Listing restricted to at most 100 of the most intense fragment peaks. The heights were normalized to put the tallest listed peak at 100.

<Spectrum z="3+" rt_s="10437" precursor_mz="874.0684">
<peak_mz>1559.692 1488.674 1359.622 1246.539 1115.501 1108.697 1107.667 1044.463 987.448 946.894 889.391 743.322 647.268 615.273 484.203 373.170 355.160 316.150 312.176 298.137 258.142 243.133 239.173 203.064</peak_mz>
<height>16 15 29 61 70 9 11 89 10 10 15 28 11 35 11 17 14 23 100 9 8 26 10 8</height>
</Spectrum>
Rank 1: GLSDLELDSMAELMAGLMQGMDHR
Est. probability: 99%
Calculated mass: 2619.1801 Da
Error: +1.2 ppm
Protein match: Protein tyrosine phosphatase receptor type N2 (PTPRN2, F6UWH5)
Location: 323-346
Order not shown by the fragments: G1-S3, L5-L7, S9-M10, L17-M18, G20-D22, H23-R24
Assigned peaks: 312.176 = y2+ | 615.273 = y5+ | 743.322 = y6+ | 987.448 = y8+ | 1044.463 = y9+ | 1115.501 = y10+ | 1246.539 = y11+ | 1359.622 = y12+ | 1488.674 = y13+ | 1559.692 = y14+ | 889.391 = y16++ | 946.894 = y17++ | 258.142 = b3+ | 373.170 = b4+ | 355.160 = b4-H2O+ | 203.064 = int. SD | 243.133 = int. LE | 298.137 = int. LSD-H2O | 316.150 = int. LSD

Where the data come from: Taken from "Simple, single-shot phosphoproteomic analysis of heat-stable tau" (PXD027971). Species listed for the study: Macaca mulatta and Rattus norvegicus. The digesting enzyme was trypsin. MS instrument: Q Exactive.